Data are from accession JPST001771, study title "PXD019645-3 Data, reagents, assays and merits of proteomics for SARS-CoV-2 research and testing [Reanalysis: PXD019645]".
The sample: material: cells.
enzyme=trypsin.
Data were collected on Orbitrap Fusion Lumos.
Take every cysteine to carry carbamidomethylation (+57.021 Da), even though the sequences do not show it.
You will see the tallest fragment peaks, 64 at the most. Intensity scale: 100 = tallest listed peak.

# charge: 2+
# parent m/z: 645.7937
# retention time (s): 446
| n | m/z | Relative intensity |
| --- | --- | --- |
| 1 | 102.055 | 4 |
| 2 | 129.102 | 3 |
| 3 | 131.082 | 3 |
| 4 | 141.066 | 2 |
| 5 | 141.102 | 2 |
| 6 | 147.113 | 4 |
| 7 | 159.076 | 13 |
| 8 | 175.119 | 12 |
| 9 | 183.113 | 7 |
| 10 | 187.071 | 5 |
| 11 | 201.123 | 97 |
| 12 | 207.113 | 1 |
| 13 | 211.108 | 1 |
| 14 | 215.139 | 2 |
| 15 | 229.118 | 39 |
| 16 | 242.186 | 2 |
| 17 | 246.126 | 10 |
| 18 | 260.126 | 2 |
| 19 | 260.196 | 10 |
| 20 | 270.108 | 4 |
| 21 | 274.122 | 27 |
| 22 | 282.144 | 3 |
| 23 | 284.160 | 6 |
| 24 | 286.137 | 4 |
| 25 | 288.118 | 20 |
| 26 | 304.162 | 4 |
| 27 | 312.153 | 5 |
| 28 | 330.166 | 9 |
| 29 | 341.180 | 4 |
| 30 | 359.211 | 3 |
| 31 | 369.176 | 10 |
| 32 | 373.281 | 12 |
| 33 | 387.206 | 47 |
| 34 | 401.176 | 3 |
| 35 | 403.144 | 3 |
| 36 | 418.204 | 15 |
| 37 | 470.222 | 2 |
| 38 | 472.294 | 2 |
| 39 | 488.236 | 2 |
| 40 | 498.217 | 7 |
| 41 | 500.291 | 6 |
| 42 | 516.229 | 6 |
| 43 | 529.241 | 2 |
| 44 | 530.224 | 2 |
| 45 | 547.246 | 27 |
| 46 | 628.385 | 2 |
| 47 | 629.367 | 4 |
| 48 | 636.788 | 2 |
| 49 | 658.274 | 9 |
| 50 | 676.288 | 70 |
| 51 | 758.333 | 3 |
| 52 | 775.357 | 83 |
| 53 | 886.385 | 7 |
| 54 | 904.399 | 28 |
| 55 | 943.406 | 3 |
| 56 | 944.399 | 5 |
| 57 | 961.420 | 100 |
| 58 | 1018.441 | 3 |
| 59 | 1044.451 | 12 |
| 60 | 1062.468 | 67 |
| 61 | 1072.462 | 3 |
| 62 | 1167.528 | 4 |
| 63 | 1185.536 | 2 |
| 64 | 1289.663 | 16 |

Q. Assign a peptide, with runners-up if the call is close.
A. {"DLTGEVEENER": "very strong, 99%"}

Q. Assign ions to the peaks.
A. 961.420 is y8; 201.123 is a2; 775.357 is y6; 676.288 is y5; 1062.468 is y9; 229.118 is b2; 904.399 is y7; 547.246 is y4; 288.118 is TGE internal; 418.204 is y3; 159.076 is TG internal; 175.119 is y1; 1044.451 is y9-H2O; 369.176 is b4-H2O; 330.166 is b3; 658.274 is y5-H2O; 886.385 is y7-H2O; 498.217 is b5-H2O; 516.229 is b5; 187.071 is GE internal; 944.399 is y8-NH3; 312.153 is b3-H2O; 270.108 is TGE-H2O internal; 286.137 is GEV internal; 304.162 is y2; 102.055 is imm. E; 943.406 is y8-H2O; 401.176 is y3-NH3; 131.082 is TG-CO internal; 758.333 is y6-NH3; 488.236 is a5; 529.241 is y4-H2O; 636.788 is parent-H2O^2+; 215.139 is LT internal; 530.224 is y4-NH3; 141.066 is TG-H2O internal; 211.108 is b2-H2O

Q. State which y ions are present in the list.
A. y1, y2, y3, y4, y5, y6, y7, y8 and y9.

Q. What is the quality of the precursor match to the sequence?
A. The calculated m/z comes out at 645.7940, for an error of -0.5 ppm.

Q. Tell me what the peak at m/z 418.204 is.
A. mz=418.204; ion=y3; description=the last 3 residues (NER), charge 1+

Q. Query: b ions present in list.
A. b2, b3 and b5.